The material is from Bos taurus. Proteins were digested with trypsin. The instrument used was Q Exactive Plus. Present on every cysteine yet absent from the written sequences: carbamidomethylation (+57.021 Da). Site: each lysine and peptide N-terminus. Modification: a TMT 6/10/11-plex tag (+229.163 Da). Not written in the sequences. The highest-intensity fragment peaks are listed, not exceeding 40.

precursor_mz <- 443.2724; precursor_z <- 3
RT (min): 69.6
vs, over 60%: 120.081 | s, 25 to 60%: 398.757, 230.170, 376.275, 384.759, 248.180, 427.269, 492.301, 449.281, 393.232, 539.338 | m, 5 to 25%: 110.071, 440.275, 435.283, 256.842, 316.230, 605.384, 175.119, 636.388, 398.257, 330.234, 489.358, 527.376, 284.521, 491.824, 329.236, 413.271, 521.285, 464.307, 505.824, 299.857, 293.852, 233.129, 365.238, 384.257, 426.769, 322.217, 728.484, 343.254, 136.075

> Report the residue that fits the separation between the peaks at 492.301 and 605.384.
Gap of 113.083 observed, consistent with residue mass 113.084 for leucine or isoleucine (L/I).

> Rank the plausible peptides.
YVLSPYK - near certain

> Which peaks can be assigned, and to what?
immonium Y: 136.075
tag ion: 230.170
a1: 365.238
y1: 376.275
b1: 393.232
a2: 464.307
b2: 492.301
y2: 539.338
b3: 605.384
y3: 636.388

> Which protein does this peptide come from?
Complement component 5 (C5, A0A0F6QMJ3), residues 347 to 353.